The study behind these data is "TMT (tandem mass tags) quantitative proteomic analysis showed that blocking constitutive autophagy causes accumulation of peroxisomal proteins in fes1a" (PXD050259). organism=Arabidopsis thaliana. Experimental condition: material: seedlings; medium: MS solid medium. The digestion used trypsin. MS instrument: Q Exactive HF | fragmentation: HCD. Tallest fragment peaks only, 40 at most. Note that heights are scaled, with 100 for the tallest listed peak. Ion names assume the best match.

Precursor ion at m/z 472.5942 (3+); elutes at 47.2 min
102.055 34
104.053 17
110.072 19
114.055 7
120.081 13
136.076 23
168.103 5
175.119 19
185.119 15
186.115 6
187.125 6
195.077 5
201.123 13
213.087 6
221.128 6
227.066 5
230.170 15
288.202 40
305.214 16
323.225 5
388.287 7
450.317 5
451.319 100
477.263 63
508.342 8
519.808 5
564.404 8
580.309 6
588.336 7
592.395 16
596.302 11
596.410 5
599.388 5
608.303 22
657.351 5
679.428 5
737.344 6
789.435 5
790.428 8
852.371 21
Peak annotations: y1 +K(tmtpro) at 451.319, y2 +I at 564.404, y3 +D at 679.428, b2 +(tmtpro)-GD at 477.263, b3 +M at 608.303, b4 +E at 737.344, b5 +D at 852.371, a3 at 580.309, imm E at 102.055, imm M at 104.053, tag ion at 305.214
Top candidate: (tmtpro)-GDMEDIK(tmtpro)
Match confidence: near certain
Alternatives: none close
PTMs: a TMTpro tag on the N-terminus and a TMTpro tag on K7; Molecular formula: C48[13C]14H104N10[15N]4O20S; Calculated monoisotopic mass: 1414.7623 Da